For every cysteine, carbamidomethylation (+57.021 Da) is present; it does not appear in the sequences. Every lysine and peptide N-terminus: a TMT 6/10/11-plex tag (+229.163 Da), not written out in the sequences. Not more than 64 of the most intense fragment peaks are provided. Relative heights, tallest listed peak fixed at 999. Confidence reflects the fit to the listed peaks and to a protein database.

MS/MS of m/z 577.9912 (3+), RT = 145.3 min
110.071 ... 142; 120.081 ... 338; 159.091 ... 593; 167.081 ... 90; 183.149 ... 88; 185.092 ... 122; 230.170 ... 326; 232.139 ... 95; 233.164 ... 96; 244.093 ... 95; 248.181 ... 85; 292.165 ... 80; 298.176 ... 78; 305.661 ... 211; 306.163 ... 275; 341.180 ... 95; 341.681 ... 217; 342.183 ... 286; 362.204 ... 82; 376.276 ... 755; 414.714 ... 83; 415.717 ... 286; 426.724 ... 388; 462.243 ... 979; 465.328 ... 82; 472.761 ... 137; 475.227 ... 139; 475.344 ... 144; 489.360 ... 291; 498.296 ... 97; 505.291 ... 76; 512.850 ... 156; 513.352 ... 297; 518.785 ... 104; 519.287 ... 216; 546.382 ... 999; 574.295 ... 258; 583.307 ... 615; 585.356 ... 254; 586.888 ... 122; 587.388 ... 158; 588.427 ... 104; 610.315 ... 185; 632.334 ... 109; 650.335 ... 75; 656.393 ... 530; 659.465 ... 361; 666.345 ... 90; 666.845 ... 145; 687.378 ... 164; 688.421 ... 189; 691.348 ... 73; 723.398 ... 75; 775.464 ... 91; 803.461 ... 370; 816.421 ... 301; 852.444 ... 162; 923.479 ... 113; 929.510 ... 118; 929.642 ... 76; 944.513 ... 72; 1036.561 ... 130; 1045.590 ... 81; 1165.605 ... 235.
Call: NAGLAFIELVNEGR - 99%
Elemental formula: C74[13C]4H127N20[15N]O23
Calculated mass: 1730.9518 Da
Mass error: -0.0 ppm
Explained intensity: 22%
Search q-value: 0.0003
Neutral mass: 1730.952 Da
Residues the ladder does not order: N1-L4, N11-E12, G13-R14
Peaks accounted for: 120.081 immonium F, 230.170 cleaved tag, 232.139 y2, 475.227 y4, 574.295 y5, 585.356 b4, 656.393 b5, 687.378 y6, 775.464 a6, 803.461 b6, 816.421 y7, 929.510 y8, 1045.590 b8

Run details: The analysed material came from Felis catus. Conditions of this sample: material: kidney medulla. Proteolysis: trypsin. The experiment used Orbitrap Fusion Lumos as its mass spectrometer.